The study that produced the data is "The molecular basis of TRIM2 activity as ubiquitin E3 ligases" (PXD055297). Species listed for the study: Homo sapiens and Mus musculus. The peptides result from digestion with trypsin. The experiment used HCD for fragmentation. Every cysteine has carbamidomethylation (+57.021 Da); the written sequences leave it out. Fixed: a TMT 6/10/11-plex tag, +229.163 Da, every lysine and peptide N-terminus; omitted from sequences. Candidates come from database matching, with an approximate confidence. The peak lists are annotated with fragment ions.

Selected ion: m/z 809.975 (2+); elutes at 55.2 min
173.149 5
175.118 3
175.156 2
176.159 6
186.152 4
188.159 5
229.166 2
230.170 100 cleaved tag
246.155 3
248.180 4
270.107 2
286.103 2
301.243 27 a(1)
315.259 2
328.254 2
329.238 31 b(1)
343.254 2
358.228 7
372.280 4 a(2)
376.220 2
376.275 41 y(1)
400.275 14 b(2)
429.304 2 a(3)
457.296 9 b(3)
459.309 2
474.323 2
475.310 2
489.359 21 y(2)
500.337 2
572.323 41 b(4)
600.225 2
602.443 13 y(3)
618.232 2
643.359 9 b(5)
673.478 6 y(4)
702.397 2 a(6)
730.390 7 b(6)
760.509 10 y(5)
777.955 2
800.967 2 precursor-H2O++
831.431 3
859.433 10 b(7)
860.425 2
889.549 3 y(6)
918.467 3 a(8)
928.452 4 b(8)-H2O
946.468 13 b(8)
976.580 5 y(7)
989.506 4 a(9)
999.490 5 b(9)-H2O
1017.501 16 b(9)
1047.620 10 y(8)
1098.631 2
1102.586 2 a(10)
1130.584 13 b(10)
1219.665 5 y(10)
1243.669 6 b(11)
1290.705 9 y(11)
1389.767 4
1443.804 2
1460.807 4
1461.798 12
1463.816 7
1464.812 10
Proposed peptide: VAGDASESALLK
Assignment confidence: 99%
Competing matches: none
Modified residues: only the fixed ones | Molecular formula: C65[13C]8H125N15[15N]2O23 | Calculated monoisotopic mass: 1617.9343 Da | Bond coverage: 11 of 11 | Cleavage: one end was not made by the enzyme